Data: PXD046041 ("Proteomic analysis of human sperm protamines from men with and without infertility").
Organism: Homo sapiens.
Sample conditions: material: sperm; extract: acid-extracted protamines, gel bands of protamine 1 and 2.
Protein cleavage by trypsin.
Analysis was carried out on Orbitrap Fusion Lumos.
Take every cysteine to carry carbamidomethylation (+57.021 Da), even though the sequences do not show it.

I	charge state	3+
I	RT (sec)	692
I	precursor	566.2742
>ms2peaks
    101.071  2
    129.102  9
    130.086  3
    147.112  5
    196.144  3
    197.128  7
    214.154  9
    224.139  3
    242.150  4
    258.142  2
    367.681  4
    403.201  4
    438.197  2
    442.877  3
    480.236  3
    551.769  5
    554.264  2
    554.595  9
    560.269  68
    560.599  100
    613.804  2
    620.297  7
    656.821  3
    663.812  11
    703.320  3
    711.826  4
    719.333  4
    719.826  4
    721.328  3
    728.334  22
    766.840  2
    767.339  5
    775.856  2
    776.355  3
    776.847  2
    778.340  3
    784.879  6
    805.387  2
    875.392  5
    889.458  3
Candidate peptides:
1) QLESHRAPGPSTCQ(deam)K	leaning, 80%
Observed mass: 1695.801 Da
Fragment assignments: y1 147.112 | y7 778.340 | y8 875.392 | y8^2 438.197 | y10^2 551.769 | y11^2 620.297 | y12^2 663.812 | y12^3 442.877 | y13^2 728.334 | y14^2 784.879 | b2 242.150 | b14^2 775.856 | y1-H2O 129.102 | y1-NH3 130.086 | y2-H2O 258.142 | y13-H2O^2 719.333 | y13-NH3^2 719.826 | b2-H2O 224.139 | b6-NH3^2 367.681 | b7-NH3 805.387 | b7-NH3^2 403.201 | b9-NH3^2 480.236 | b14-NH3^2 767.339 | a1 101.071 | a2 214.154 | parent-H2O^3 560.269 | parent-NH3^3 560.599 | b14^2 iso1 776.355